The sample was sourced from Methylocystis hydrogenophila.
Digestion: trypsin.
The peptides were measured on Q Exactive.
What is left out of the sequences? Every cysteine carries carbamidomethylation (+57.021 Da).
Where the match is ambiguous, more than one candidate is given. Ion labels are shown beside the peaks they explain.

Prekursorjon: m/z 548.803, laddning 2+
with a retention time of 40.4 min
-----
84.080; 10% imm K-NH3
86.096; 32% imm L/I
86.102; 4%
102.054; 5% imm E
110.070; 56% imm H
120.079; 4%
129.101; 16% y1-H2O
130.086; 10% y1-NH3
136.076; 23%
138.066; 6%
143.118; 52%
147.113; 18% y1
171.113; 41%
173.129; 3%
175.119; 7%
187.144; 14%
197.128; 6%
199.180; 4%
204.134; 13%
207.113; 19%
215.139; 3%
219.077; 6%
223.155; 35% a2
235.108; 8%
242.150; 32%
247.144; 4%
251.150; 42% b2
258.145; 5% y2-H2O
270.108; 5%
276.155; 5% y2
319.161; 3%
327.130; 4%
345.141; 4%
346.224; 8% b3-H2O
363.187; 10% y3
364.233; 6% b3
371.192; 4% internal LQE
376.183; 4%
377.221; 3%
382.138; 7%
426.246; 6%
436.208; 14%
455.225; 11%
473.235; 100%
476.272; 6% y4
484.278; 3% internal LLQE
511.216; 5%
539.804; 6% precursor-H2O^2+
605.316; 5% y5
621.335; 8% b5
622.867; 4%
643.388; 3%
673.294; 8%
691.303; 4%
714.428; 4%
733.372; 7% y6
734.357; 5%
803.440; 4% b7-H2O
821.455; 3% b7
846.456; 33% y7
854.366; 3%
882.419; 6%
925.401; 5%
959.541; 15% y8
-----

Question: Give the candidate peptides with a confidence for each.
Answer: HLLQELSEK
Estimated probability: 99%
Other candidates: none

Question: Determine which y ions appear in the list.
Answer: y1, y2, y3, y4, y5, y6, y7 and y8.

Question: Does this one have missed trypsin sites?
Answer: No site was missed.